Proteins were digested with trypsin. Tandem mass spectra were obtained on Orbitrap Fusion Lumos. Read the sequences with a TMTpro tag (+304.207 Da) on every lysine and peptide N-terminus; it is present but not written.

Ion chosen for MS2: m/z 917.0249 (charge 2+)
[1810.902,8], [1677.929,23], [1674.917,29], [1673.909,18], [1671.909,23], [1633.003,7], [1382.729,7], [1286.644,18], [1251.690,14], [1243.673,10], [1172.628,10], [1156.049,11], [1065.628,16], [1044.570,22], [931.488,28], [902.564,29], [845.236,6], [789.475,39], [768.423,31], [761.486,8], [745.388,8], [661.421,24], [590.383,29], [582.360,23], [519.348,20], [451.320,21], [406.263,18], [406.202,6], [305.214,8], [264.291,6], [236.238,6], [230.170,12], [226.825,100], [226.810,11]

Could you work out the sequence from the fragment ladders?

Precursor neutral mass is 1832.035 Da (m/z 917.0249, charge state 2+).

The y ladder begins at 19.018 (water plus a proton) and is read from the C-terminus:
y1 451.320: +432.302 = K(+304.21)
y2 582.360: +131.040 = M
y 768.423: +186.063 = maybe W, or A + D, or E + G; order not shown
y 931.488: +163.065 = Y
y 1044.570: +113.082 = L/I
y 1172.628: +128.058 = Q
y 1243.673: +71.045 = A
From the last y ion to the intact peptide (MH+): 589.37 = maybe E + R, or V + W, after taking off the terminal +304.21; order not shown

The b ions, taken from the N-terminus, build up from a proton (1.007):
b1 406.263: +405.256 = T with the terminal +304.21
b2 519.348: +113.085 = L/I
b3 590.383: +71.035 = A
b4 661.421: +71.038 = A
b5 789.475: +128.054 = Q
b6 902.564: +113.089 = L/I
b7 1065.628: +163.064 = Y
b 1251.690: +186.062 = maybe W, or A + D, or E + G; order not shown
b 1382.729: +131.039 = M
End of the b ladder to MH+ - H2O: 432.30 = K(+304.21)

Result: TLAAQLY<gap 186.062>MK, incomplete where a mass is shown. Leu and Ile weigh the same, so both are written L.

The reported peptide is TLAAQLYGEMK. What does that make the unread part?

The gap of 186.062 is GE, calculated 186.064.
Total: 1832.036 Da calculated, 1832.035 Da from the precursor.

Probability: 99%
Explained peaks: cleaved tag at 305.214 | b1 at 406.263 | y1 at 451.320 | b2 at 519.348 | y2 at 582.360 | b3 at 590.383 | b4 at 661.421 | a5 at 761.486 | y4 at 768.423 | b5 at 789.475 | b6 at 902.564 | y5 at 931.488 | y6 at 1044.570 | b7 at 1065.628 | y7 at 1172.628 | y8 at 1243.673 | b9 at 1251.690 | b10 at 1382.729